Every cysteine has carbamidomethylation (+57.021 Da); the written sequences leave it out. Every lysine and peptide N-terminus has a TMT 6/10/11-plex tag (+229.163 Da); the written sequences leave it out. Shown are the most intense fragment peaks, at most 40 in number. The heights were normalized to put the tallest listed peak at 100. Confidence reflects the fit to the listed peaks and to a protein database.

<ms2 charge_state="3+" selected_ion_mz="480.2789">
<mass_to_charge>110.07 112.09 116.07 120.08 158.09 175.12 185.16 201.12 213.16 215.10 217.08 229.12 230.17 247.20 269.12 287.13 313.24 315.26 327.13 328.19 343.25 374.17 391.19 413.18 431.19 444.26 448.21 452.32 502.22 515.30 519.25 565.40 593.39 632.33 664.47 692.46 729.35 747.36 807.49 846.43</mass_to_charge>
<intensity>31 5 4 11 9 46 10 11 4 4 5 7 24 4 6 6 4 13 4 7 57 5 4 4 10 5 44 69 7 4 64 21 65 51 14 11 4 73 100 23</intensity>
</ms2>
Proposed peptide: LHLVDLAGSER
How sure: 50%
Other contenders: IHLVDLAGSER (50%)
The I/L forms fit the peaks equally well.
Measured neutral mass: 1437.815 Da
Labelled peaks (first sequence):
mz,ion
110.07,imm(H)
112.09,imm(R-NH3)
158.09,y1-NH3
175.12,y1
185.16,int(LV-CO)
201.12,int(DL-CO)
213.16,int(LV)
215.10,int(VD)
217.08,int(SE)
229.12,int(DL)
230.17,cleaved tag
287.13,y2-NH3
315.26,a1
328.19,int(LVD)
343.25,b1
374.17,y3-NH3
391.19,y3
431.19,y4-NH3
448.21,y4
452.32,a2
502.22,y5-NH3
519.25,y5
565.40,a3
593.39,b3
632.33,y6
664.47,a4
692.46,b4
729.35,y7-H2O
747.36,y7
807.49,b5
846.43,y8

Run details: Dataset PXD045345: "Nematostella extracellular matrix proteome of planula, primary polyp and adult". The material is from Nematostella vectensis. Conditions of this sample: material: decellularized mesoglea (extracellular matrix). Digestion: trypsin. Spectrometer: Q Exactive.